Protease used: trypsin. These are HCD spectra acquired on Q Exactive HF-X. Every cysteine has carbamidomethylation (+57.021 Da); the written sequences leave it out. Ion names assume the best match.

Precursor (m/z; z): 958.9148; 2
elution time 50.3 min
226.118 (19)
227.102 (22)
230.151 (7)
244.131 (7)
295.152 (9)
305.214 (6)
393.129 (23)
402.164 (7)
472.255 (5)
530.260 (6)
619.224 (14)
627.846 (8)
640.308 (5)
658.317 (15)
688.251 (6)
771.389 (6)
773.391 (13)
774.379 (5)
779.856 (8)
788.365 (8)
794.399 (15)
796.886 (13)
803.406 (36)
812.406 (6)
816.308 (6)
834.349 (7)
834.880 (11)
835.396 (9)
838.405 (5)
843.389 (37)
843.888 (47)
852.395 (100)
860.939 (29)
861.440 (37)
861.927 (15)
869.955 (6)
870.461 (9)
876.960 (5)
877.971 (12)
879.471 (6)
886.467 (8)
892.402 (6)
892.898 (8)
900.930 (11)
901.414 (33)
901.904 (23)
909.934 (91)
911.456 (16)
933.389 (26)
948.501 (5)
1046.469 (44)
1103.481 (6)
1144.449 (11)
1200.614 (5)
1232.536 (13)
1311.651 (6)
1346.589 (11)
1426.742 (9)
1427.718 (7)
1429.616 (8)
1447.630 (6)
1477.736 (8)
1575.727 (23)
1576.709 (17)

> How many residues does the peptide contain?
16 residues in total.

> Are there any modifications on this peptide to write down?
Yes, the peptide is modified: phosphorylation on S1 and phosphorylation on S3.

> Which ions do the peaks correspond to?
852.395 b15-H3PO4++, 909.934 parent-H3PO4++, 1046.469 b9-H3PO4, 933.389 b8-H3PO4, 393.129 b3-H3PO4, 1575.727 b14-H3PO4, 227.102 y2-NH3, 226.118 y2-H2O, 1576.709 y14-NH3, 619.224 b5-H3PO4, 1232.536 b11-H3PO4, 773.391 y7, 1346.589 b12-H3PO4, 1144.449 b9, 1426.742 y13, 886.467 y8, 788.365 b14-H3PO4++, 244.131 y2, 402.164 internal GENT, 230.151 internal TK, 1447.630 b13-H3PO4, 1103.481 b10-H3PO4, 1311.651 y12-H2O, 1200.614 y11, 472.255 internal NTKQ

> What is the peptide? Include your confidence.
S(ph)RS(ph)PESQVIGENTKQP (prob. 99%)

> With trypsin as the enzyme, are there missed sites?
Count: 2. Location: after R2 and K14.